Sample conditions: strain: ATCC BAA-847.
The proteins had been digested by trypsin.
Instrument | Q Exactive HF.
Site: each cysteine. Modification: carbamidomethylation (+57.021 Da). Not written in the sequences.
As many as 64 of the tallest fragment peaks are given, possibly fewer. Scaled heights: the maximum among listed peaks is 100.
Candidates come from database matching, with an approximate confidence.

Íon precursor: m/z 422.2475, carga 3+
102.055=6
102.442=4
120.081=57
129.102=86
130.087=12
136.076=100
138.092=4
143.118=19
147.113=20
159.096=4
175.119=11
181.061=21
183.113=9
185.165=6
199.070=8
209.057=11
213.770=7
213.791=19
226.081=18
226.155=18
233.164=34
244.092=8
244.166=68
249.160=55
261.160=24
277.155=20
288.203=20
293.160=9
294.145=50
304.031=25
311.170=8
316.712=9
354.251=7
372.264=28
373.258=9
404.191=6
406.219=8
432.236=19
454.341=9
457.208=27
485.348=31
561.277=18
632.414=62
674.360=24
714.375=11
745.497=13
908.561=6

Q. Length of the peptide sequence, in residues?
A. Number of residues: 10.

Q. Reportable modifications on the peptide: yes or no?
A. No, none.

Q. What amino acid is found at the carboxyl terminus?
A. K (lysine).

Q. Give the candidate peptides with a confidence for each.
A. ENLYIFIKPK (99%)

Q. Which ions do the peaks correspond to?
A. 136.076 imm Y | 129.102 y1-H2O | 244.166 y2 | 632.414 y5 | 120.081 imm F | 249.160 internal LY-CO | 233.164 internal IF-CO | 485.348 y4 | 372.264 y3 | 261.160 internal IF | 277.155 internal LY | 147.113 y1 | 226.155 y2-H2O | 226.081 b2-H2O | 745.497 y6 | 130.087 y1-NH3 | 373.258 y6++ | 316.712 y5++ | 244.092 b2 | 354.251 y3-H2O | 908.561 y7 | 102.055 a1

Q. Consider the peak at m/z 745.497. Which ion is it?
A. The peak at m/z 745.497 is assigned to y6, which represents the last 6 residues (IFIKPK), charge 1+.

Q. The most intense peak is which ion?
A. That peak, m/z 136.076, is imm Y: the immonium ion of tyrosine.